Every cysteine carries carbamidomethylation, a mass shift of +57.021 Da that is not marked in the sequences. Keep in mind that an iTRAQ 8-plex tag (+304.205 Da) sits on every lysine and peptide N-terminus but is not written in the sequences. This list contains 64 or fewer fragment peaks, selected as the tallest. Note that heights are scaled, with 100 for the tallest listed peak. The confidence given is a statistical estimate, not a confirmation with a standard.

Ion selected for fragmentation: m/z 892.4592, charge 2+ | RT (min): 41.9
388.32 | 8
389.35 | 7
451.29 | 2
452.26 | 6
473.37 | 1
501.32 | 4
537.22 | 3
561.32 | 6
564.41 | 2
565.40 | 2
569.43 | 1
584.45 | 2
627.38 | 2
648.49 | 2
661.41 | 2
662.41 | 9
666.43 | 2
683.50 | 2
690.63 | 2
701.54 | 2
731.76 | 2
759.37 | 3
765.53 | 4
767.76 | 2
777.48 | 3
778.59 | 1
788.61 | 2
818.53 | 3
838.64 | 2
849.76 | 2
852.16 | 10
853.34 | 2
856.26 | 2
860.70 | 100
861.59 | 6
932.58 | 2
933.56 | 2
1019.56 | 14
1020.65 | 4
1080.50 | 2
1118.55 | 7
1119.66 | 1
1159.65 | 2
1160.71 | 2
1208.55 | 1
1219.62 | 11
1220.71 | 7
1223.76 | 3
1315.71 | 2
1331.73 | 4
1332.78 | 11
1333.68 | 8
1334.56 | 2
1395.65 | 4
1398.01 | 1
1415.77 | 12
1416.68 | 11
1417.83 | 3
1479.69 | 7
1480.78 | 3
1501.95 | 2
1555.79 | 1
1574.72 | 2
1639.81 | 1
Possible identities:
1. M[Oxidation]ITVSNQEGDTIR (confidence 99%)
Intensity explained: 35%
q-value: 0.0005
Residues the ladder does not order: Q7-E8, G9-D10, T11-R13
Assigned peaks:
388.32 | 8 = n/a
389.35 | 7 = n/a
451.29 | 2 = n/a
452.26 | 6 = b1
473.37 | 1 = n/a
501.32 | 4 = n/a
537.22 | 3 = a2
561.32 | 6 = y5
564.41 | 2 = n/a
565.40 | 2 = b2
569.43 | 1 = n/a
584.45 | 2 = n/a
627.38 | 2 = n/a
648.49 | 2 = n/a
661.41 | 2 = n/a
662.41 | 9 = n/a
666.43 | 2 = b3
683.50 | 2 = n/a
690.63 | 2 = n/a
701.54 | 2 = n/a
731.76 | 2 = n/a
759.37 | 3 = n/a
765.53 | 4 = b4
767.76 | 2 = n/a
777.48 | 3 = n/a
778.59 | 1 = n/a
788.61 | 2 = n/a
818.53 | 3 = y7
838.64 | 2 = n/a
849.76 | 2 = n/a
852.16 | 10 = b5
853.34 | 2 = b5 isotope
856.26 | 2 = n/a
860.70 | 100 = n/a
861.59 | 6 = n/a
932.58 | 2 = n/a
933.56 | 2 = n/a
1019.56 | 14 = y9
1020.65 | 4 = y9 isotope
1080.50 | 2 = n/a
1118.55 | 7 = y10
1119.66 | 1 = y10 isotope
1159.65 | 2 = n/a
1160.71 | 2 = n/a
1208.55 | 1 = n/a
1219.62 | 11 = y11
1220.71 | 7 = y11 isotope
1223.76 | 3 = b8
1315.71 | 2 = y12-17
1331.73 | 4 = n/a
1332.78 | 11 = y12
1333.68 | 8 = y12 isotope
1334.56 | 2 = n/a
1395.65 | 4 = b10
1398.01 | 1 = n/a
1415.77 | 12 = n/a
1416.68 | 11 = n/a
1417.83 | 3 = n/a
1479.69 | 7 = b11-17
1480.78 | 3 = b11-17 isotope
1501.95 | 2 = n/a
1555.79 | 1 = n/a
1574.72 | 2 = n/a
1639.81 | 1 = n/a

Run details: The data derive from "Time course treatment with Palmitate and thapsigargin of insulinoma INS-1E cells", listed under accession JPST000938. This one is from Rattus rattus. Sample details: material: INS-1E insulinoma cells; strain: INS-1E. The enzyme used for digestion was trypsin. MS instrument: LTQ Orbitrap Velos | fragmentation: CID. Low-resolution MS/MS; allow 0.5 m/z on fragment masses.